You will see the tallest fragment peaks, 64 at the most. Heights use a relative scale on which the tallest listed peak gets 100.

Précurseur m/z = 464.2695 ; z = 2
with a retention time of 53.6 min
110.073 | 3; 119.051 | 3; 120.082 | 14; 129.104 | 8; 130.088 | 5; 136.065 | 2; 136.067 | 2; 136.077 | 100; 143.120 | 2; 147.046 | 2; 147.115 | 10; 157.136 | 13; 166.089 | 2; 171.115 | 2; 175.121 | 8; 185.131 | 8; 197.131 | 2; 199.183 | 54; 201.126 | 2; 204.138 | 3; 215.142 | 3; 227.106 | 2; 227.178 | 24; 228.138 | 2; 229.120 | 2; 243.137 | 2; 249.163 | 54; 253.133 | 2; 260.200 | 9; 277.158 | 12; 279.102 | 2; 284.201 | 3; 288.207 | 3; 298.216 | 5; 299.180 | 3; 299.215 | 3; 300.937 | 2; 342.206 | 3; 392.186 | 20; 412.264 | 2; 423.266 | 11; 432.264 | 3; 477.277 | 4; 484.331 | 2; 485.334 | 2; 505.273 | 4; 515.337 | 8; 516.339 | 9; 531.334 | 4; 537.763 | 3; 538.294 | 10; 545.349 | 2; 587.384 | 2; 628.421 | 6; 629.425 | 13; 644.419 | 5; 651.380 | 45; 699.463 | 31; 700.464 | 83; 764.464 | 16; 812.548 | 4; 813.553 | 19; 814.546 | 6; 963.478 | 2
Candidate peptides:
1. YLLDYLK (prob. 99%)
Modifications: none
Monoisotopic mass: 926.5113 Da
Error: +14.1 ppm
Share of listed intensity explained: 45%
Bonds covered: 6 of 6
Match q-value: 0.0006
Residues whose order the peaks leave open: none
Peak assignments: 129.10 (y1-H2O); 130.09 (y1-NH3); 136.08 (imm Y); 147.12 (y1); 249.16 (a2); 260.20 (y2); 277.16 (b2); 342.21 (internal LLD); 392.19 (internal LDY); 423.27 (y3); 477.28 (a4); 505.27 (b4); 538.29 (y4); 651.38 (y5); 764.46 (y6)

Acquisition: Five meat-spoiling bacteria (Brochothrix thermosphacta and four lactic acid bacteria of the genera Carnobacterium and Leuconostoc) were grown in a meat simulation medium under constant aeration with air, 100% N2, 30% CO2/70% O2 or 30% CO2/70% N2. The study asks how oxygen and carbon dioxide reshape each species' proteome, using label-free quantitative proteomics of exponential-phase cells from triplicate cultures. Recorded for this sample: material: bacterial cells; medium: meat simulation medium; time: exponential growth phase. The digestion used trypsin. Acquisition: HCD on Q Exactive HF-X.